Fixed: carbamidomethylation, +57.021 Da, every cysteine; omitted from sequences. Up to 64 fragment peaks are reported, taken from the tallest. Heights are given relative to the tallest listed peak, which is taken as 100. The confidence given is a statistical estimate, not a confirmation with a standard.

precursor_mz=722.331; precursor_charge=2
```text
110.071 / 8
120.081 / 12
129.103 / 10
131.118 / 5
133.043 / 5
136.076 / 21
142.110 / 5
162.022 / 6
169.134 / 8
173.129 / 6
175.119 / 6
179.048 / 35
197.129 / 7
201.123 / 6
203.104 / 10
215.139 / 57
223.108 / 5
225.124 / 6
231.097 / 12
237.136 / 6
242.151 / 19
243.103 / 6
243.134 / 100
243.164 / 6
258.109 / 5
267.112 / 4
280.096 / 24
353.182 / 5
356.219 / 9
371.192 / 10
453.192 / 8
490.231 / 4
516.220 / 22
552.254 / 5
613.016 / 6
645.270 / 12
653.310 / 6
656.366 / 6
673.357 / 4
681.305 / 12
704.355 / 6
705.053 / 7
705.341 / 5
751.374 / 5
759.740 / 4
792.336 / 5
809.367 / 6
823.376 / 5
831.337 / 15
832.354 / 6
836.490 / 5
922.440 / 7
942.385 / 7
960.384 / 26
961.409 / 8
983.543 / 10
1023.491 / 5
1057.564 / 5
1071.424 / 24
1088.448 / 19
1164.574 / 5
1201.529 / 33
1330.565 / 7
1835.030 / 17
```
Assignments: {"179.05": "y1 +C", "280.10": "y2 +T", "516.22": "y4 +HV", "645.27": "y5 +E", "831.34": "y6 +W", "960.38": "y7 +E", "1088.45": "y8 +Q", "1201.53": "y9 +L", "1330.57": "y10 +E", "243.13": "b2 +IE", "356.22": "b3 +L", "1164.57": "b9", "942.39": "y7-H2O", "1071.42": "y8-NH3", "225.12": "b2-H2O", "215.14": "a2", "173.13": "VT-CO internal", "201.12": "VT internal", "237.14": "HV internal", "242.15": "LQ internal", "258.11": "QE internal", "353.18": "ELQ-H2O internal", "371.19": "ELQ internal", "552.25": "WEHV internal", "110.07": "imm. H", "133.04": "imm. C(cam)"}
Proposed peptide: IELQEWEHVTC (0.99)
Modified residues: only the fixed ones | Chemical formula: C63H94N16O21S | Calculated monoisotopic mass: 1442.6500 Da | Matched intensity: 63% | Bond coverage: 9 of 10 | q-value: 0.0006 | Protein match: Cleavage and polyadenylation specificity factor subunit 1 (CPSF1, Q10570) | Protein positions: 1092-1102 | Protein's organism: Homo sapiens

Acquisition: Biological source: Homo sapiens. The peptides result from digestion with trypsin. Measured on LTQ Orbitrap Elite. Multiply charged fragments may be listed at their singly charged m/z, since the data were charge-deconvoluted.